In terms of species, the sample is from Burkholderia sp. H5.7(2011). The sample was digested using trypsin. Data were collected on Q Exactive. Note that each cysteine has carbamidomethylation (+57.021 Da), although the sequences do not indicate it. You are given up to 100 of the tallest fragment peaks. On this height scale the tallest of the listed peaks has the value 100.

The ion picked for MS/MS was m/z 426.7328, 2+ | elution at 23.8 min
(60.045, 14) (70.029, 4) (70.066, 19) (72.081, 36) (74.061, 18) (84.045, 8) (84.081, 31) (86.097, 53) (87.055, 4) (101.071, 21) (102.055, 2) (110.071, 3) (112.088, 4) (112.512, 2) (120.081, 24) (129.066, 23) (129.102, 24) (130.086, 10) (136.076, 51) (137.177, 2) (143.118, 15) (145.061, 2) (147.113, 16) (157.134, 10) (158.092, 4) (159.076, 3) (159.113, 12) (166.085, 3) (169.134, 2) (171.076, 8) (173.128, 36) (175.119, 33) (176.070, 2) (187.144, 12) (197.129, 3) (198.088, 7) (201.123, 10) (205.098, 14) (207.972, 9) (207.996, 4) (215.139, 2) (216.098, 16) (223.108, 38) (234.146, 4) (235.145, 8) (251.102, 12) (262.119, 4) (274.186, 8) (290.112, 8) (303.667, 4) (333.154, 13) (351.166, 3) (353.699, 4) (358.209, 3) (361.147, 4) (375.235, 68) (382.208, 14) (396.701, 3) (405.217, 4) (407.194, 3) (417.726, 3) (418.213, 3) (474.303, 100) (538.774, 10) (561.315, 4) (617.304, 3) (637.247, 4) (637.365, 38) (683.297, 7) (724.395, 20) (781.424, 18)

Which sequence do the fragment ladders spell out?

The precursor ion (m/z 426.7328, charge 2+) has a neutral mass of 851.451 Da.

Stepping through the y ions from the C-terminus, beginning from water plus a proton (19.018):
y1 175.119: +156.101 = R
y2 274.186: +99.067 = V
y3 375.235: +101.049 = T
y4 474.303: +99.068 = V
y5 637.365: +163.062 = Y
y6 724.395: +87.030 = S
y7 781.424: +57.029 = G
What remains between the final y ion and the whole peptide (MH+)? 71.03 = A

b ladder from the N-terminus, baseline proton = 1.007:
b 129.066: +128.059 = a gap (could be Q, or A + G, in either order)
b 216.098: +87.032 = S

So the match is AGSYVTVR, and its mass works out to 851.450 Da.

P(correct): 99%
Marked peaks: 175.12: y1; 274.19: y2; 375.24: y3; 474.30: y4; 637.37: y5; 724.40: y6; 781.42: y7; 129.07: b2; 216.10: b3; 158.09: y1-NH3; 358.21: y3-NH3; 353.70: y6-H2O++; 382.21: y7-H2O++; 198.09: b3-H2O; 361.15: b4-H2O; 101.07: a2; 417.73: prec-H2O++; 145.06: internal GS; 173.13: internal VT-CO; 201.12: internal VT; 223.11: internal SY-CO; 251.10: internal SY; 407.19: internal GSYV; 60.05: immonium S; 72.08: immonium V; 74.06: immonium T; 112.09: immonium R-NH3; 136.08: immonium Y